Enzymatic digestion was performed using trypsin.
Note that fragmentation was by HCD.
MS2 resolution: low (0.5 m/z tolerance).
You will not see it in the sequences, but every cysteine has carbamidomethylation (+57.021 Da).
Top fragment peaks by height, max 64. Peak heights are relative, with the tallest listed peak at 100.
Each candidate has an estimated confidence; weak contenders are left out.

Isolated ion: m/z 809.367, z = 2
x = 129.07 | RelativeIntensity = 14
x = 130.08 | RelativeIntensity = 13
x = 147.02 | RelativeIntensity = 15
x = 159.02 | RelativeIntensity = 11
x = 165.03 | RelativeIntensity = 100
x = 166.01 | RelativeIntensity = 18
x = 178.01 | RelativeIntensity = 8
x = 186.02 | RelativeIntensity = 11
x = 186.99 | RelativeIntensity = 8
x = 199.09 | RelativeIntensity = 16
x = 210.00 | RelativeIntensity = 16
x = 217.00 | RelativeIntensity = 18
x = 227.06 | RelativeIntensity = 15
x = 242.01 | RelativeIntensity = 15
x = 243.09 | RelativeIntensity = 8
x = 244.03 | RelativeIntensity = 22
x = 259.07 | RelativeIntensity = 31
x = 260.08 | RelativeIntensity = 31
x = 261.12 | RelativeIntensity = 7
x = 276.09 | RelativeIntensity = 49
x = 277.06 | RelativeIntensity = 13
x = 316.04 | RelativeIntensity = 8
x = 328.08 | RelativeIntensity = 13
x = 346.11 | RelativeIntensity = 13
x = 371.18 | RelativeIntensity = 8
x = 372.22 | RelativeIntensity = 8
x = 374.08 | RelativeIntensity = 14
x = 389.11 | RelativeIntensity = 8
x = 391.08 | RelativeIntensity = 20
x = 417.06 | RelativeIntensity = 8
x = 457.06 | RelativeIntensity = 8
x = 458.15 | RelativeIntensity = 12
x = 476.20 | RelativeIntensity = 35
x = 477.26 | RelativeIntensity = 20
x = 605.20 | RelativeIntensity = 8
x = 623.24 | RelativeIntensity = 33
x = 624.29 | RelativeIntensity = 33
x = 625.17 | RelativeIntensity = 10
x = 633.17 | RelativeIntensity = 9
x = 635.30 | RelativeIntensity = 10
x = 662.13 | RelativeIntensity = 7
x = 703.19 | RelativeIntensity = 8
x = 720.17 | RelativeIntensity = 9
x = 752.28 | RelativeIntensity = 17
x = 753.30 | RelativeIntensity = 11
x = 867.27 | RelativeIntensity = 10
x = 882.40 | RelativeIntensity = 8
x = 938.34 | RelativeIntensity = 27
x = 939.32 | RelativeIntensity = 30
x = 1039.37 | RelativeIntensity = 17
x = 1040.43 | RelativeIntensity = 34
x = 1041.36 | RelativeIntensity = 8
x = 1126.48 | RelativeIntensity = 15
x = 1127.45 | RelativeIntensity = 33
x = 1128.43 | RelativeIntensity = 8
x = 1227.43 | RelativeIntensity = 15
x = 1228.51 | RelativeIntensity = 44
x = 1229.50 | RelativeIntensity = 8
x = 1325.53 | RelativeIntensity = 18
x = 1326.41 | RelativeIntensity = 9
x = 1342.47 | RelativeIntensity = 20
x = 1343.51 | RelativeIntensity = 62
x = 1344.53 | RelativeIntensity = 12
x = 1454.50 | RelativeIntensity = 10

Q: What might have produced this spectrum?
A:
* FQDTSTGEEFSELK (prob. 99%)

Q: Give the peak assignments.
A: 147.02: y1; 260.08: y2; 389.11: y3; 476.20: y4; 623.24: y5; 752.28: y6; 938.34: y8; 1039.37: y9; 1126.48: y10; 1227.43: y11; 1342.47: y12; 276.09: b2; 391.08: b3; 129.07: y1-H2O; 242.01: y2-H2O; 371.18: y3-H2O; 372.22: y3-NH3; 458.15: y4-H2O; 1325.53: y12-NH3; 259.07: b2-NH3; 374.08: b3-NH3; 662.13: b6-H2O; 720.17: b7-NH3; 1454.50: b13-NH3; 605.20: y5-H2O or y11-H2O^2; 1326.41: y12-NH3 isotope

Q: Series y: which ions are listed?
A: y1, y2, y3, y4, y5, y6, y8, y9, y10, y11 and y12.

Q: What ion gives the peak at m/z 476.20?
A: The peak at m/z 476.20 belongs to y4, i.e. the last 4 residues (SELK), charge 1+.